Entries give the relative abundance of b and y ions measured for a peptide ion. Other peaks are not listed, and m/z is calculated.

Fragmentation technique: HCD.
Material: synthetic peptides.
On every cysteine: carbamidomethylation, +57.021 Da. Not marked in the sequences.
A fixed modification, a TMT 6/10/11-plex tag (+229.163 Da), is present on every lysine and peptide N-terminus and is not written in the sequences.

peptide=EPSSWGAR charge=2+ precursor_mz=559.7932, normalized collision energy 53
> 175.119; 94 y1
> 246.156; 9 y2
> 303.178; 13 y3
> 359.213; 100 b1
> 456.266; 10 b2
> 489.257; 9 y4
> 543.298; 17 b3
> 576.289; 6 y5
> 630.330; 16 b4
> 663.321; 5 y6
> 760.374; 22 y7
> 816.409; 1 b5
> 873.430; 1 b6

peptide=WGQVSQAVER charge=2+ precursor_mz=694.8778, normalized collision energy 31
> 175.119; 88 y1
> 304.162; 8 y2
> 403.230; 4 y3
> 473.271; 14 b2
> 474.267; 11 y4
> 601.330; 43 b3
> 602.326; 10 y5
> 689.358; 29 y6
> 700.398; 45 b4
> 787.430; 17 b5
> 788.426; 26 y7
> 915.489; 29 b6
> 916.485; 19 y8
> 973.506; 100 y9
> 986.526; 58 b7
> 1085.594; 34 b8
> 1214.637; 65 b9

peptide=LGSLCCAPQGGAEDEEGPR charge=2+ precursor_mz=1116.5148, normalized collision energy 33
> 175.119; 13 y1
> 272.172; 11 y2
> 329.193; 92 y3
> 343.254; 58 b1
> 400.276; 27 b2
> 458.236; 36 y4
> 487.308; 41 b3
> 587.278; 100 y5
> 600.392; 34 b4
> 621.273; 3 y12++
> 702.305; 25 y6
> 760.422; 30 b5
> 831.348; 6 y7
> 902.385; 6 y8
> 920.453; 46 b6
> 959.406; 10 y9
> 991.490; 82 b7
> 1016.428; 24 y10
> 1088.543; 2 b8
> 1144.487; 6 y11
> 1216.602; 14 b9
> 1241.539; 72 y12
> 1273.623; 5 b10
> 1312.576; 18 y13
> 1330.645; 4 b11
> 1401.682; 4 b12
> 1472.607; 12 y14
> 1530.724; 5 b13
> 1632.638; 11 y15
> 1645.751; 13 b14
> 1745.722; 5 y16
> 1774.794; 2 b15
> 1832.754; 2 y17
> 1889.775; 6 y18
> 1903.836; 4 b16

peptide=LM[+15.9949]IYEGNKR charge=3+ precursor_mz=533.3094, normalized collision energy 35
> 175.119; 49 y1
> 266.692; 6 y2++
> 323.714; 3 y3++
> 343.254; 30 b1
> 352.224; 100 y4++
> 416.746; 4 y5++
> 490.290; 23 b2
> 554.819; 13 y7++
> 603.374; 20 b3
> 703.441; 18 y4
> 712.405; 21 b8++
> 766.437; 7 b4
> 832.484; 18 y5
> 895.480; 7 b5
> 952.501; 3 b6
> 995.547; 8 y6

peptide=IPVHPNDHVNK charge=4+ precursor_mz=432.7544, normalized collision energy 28
> 295.197; 5 y3++
> 338.721; 19 b4++
> 343.254; 27 b1
> 351.528; 14 y7+++
> 363.727; 8 y4++
> 376.276; 18 y1
> 380.543; 11 b8+++
> 397.214; 8 y8+++
> 413.566; 3 b9+++
> 421.240; 5 y5++
> 440.307; 5 b2
> 444.269; 3 b6++
> 451.581; 5 b10+++
> 462.588; 2 y10+++
> 478.262; 8 y6++
> 490.319; 77 y2
> 501.782; 33 b7++
> 526.788; 100 y7++
> 539.375; 77 b3
> 570.312; 43 b8++
> 589.387; 13 y3
> 595.317; 4 y8++
> 676.434; 12 b4
> 693.378; 1 y10++
> 726.446; 2 y4
> 841.473; 1 y5
> 1002.557; 1 b7

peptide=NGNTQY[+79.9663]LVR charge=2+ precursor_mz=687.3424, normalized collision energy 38
> 175.119; 100 y1
> 274.187; 11 y2
> 344.213; 32 b1
> 387.271; 8 y3
> 401.235; 11 b2
> 515.278; 22 b3
> 616.325; 18 b4
> 630.301; 7 y4
> 744.384; 43 b5
> 758.360; 5 y5
> 859.407; 12 y6
> 973.450; 4 y7
> 987.413; 25 b6
> 1030.472; 16 y8
> 1100.498; 16 b7